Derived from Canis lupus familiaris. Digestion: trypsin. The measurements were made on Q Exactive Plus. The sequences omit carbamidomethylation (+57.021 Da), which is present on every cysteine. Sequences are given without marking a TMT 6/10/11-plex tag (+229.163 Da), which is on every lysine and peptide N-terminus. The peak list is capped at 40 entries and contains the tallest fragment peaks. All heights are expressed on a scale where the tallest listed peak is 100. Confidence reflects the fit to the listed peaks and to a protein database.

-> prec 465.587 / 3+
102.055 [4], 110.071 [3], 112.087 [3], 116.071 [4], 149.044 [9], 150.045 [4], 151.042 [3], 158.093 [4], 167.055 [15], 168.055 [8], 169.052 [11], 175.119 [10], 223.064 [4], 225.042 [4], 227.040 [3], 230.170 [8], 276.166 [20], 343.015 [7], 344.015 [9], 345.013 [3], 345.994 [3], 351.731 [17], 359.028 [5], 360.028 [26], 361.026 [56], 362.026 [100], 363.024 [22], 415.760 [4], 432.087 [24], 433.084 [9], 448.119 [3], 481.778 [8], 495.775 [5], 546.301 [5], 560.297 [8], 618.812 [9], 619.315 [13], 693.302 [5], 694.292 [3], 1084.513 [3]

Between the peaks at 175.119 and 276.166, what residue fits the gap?
They sit 101.047 apart, and that matches threonine (T) (residue mass 101.048).

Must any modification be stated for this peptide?
No reportable modification.

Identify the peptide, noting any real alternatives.
1. KDQCETR (prob. 98%)

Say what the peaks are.
102.055 [imm E]; 112.087 [imm R-NH3]; 158.093 [y1-NH3]; 175.119 [y1]; 230.170 [whole tag]; 276.166 [y2]; 351.731 [b2^2]; 415.760 [b3^2]; 495.775 [b4^2]; 560.297 [b5^2]; 693.302 [y5]

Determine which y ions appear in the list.
y1, y2 and y5.

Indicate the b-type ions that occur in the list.
b2, b3, b4 and b5.

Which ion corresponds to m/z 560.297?
The peak at m/z 560.297 is b5^2: the first 5 residues (KDQCE), charge 2+.

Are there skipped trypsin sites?
Count: 1. Location: after K1.